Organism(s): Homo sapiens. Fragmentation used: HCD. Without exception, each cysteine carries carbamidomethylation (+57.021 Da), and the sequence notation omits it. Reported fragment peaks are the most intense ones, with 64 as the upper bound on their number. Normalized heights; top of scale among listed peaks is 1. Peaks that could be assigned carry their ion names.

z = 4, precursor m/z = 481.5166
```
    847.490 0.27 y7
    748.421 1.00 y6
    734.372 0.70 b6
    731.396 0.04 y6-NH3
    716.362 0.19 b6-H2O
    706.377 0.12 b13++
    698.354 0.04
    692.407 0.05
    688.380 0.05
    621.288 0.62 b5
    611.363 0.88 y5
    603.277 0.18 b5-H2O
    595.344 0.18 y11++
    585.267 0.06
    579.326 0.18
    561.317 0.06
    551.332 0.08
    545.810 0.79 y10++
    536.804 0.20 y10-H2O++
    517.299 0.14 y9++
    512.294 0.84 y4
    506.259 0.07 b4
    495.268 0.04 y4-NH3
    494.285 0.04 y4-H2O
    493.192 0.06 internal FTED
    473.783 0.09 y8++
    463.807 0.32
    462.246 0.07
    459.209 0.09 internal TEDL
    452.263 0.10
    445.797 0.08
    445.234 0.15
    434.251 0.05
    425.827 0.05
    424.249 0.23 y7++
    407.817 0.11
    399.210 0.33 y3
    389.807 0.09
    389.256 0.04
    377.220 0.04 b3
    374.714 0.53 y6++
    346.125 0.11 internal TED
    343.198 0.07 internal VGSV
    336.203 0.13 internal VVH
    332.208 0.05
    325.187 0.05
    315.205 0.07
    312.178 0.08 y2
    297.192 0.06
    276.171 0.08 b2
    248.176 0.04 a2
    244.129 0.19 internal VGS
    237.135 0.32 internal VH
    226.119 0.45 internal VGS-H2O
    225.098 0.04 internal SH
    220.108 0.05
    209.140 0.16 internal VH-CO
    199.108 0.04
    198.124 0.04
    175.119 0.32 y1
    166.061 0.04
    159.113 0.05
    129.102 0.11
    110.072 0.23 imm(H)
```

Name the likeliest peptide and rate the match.
KFTEDLVGSVVHVLSHR
Match probability: 0.99

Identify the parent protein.
MTOR-associated protein MEAK7 (MEAK7, Q6P9B6), residues 128 to 144.

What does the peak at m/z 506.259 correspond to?
m/z 506.259: b4, the first 4 residues (KFTE), charge 1+.

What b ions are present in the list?
b2, b3, b4, b5, b6 and b13.